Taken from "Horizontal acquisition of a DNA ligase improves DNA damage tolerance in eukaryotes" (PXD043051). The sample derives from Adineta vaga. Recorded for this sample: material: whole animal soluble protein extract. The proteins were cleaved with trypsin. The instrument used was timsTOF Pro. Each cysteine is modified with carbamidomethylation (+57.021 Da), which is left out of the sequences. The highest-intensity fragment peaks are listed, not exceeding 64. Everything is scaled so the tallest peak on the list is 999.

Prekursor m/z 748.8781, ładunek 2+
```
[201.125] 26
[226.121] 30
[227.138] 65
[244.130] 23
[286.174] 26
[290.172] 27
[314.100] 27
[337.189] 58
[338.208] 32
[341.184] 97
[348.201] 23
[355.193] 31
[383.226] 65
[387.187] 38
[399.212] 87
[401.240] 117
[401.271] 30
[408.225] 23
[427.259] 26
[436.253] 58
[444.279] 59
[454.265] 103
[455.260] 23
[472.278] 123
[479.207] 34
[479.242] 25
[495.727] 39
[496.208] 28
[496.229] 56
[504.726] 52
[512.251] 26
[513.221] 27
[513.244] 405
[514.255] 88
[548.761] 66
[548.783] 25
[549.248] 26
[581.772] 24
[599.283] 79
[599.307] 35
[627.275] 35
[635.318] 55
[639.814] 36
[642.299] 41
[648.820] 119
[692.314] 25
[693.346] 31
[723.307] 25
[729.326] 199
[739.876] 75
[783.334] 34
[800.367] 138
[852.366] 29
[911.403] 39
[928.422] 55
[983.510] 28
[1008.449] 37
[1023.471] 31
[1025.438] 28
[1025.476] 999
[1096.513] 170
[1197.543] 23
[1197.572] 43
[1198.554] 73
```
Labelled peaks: [(399.212, "y3"), (642.299, "y5"), (729.326, "y6"), (800.367, "y7"), (928.422, "y8"), (1025.476, "y9"), (513.244, "y9 2+"), (1096.513, "y10"), (548.761, "y10 2+"), (1197.572, "y11"), (599.283, "y11 2+"), (648.820, "y12 2+"), (201.125, "b2"), (401.240, "b4"), (472.278, "b5"), (983.510, "b10"), (496.229, "y4-H2O"), (783.334, "y7-NH3"), (911.403, "y8-NH3"), (1008.449, "y9-NH3"), (504.726, "y9-NH3 2+"), (639.814, "y12-H2O 2+"), (383.226, "b4-H2O"), (454.265, "b5-H2O"), (444.279, "a5"), (739.876, "p-H2O 2+"), (226.121, "int(PQ)"), (512.251, "int(PQASQ)"), (627.275, "int(PQASQD)")]
Peptide matches:
- LSVTAPQASQDSHR [0.99]
Modifications: none; Elemental formula: C61H101N21O23; Monoisotopic mass: 1495.7379 Da; Error: +2.5 ppm; Order not fixed by the main ion series: L1-S2, S12-R14